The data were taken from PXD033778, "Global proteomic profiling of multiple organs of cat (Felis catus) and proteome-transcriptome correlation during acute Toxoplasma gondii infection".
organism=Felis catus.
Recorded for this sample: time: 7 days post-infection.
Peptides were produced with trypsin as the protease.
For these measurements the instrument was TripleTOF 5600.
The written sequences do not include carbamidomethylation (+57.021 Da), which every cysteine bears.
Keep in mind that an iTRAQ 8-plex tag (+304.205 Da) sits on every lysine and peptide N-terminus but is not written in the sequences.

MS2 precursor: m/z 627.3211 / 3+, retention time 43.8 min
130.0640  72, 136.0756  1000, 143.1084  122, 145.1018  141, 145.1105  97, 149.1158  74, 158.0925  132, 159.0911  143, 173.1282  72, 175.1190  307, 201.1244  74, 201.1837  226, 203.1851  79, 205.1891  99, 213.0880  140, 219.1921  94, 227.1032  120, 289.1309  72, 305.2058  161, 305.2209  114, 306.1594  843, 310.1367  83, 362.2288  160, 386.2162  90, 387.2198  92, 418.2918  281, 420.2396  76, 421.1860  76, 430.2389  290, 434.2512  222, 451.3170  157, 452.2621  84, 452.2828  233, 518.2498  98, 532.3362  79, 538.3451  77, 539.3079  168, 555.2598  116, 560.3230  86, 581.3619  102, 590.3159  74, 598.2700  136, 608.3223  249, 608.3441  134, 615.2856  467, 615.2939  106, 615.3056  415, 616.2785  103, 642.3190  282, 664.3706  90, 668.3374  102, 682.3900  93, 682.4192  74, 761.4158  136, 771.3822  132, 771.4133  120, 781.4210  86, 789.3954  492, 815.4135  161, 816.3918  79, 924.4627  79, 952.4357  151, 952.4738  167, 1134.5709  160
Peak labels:
* 136.0756 = Y immonium
* 158.0925 = y1-NH3
* 175.1190 = y1
* 289.1309 = y2-NH3
* 306.1594 = y2
* 421.1860 = y3
* 452.2828 = b1
* 539.3079 = b2
* 598.2700 = y5-NH3
* 608.3441 = b3-H2O
* 615.2939 = y5
* 761.4158 = a4
* 789.3954 = b4
* 815.4135 = y7
* 952.4738 = b5
* 1134.5709 = b7-H2O
Sequences that fit: {"FSSYYLSLPPDMR": 0.99}
Elemental formula: C80[13C]7H130N19[15N]O24S
Calculated mass: 1878.9493 Da
Precursor error: -4.1 ppm
Bonds covered: 9 of 12
Species: Felis catus
Precursor neutral mass: 1878.941 Da
Residues whose order the peaks leave open: S3-Y4, S7-L8